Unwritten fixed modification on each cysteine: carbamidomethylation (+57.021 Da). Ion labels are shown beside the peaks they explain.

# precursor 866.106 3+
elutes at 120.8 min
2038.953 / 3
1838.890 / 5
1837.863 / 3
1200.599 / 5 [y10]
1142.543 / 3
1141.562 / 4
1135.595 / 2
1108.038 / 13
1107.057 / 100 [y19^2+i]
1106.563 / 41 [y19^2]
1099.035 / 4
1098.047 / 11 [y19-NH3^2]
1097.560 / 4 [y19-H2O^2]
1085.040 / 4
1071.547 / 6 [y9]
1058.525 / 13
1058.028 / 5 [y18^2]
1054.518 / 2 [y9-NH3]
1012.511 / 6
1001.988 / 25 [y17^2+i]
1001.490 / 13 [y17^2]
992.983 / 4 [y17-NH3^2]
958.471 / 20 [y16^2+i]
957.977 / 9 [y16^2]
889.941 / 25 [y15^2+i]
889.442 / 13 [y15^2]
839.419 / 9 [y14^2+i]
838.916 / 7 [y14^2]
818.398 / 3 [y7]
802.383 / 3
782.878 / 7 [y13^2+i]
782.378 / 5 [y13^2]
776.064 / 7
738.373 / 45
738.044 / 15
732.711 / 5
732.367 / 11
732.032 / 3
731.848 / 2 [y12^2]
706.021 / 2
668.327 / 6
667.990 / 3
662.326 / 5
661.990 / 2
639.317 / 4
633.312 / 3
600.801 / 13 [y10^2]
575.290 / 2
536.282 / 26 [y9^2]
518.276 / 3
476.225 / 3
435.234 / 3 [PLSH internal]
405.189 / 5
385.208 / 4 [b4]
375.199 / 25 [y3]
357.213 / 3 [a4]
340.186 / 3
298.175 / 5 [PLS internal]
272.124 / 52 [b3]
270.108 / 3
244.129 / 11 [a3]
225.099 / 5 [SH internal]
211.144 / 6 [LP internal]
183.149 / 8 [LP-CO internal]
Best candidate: GDVLPLSHTITFDEPRQVTDAER
Probability: 0.99
Elemental formula: C112H178N32O39
Protein: Large ribosomal subunit protein eL13 (rpl-13, P91128)
Protein positions: 152-174
Residues whose order the peaks leave open: G1-V3, F12-D13, P15-R16, Q17-D20, A21-R23

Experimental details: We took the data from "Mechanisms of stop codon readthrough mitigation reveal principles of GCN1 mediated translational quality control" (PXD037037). Species listed for the study: Caenorhabditis elegans and Homo sapiens. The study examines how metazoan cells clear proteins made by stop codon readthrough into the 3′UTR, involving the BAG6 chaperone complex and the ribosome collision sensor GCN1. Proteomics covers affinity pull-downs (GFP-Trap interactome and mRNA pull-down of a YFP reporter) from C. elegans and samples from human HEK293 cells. Digestion of the proteins employed trypsin. The mass spectrometer used was Q Exactive HF, with HCD as the fragmentation method.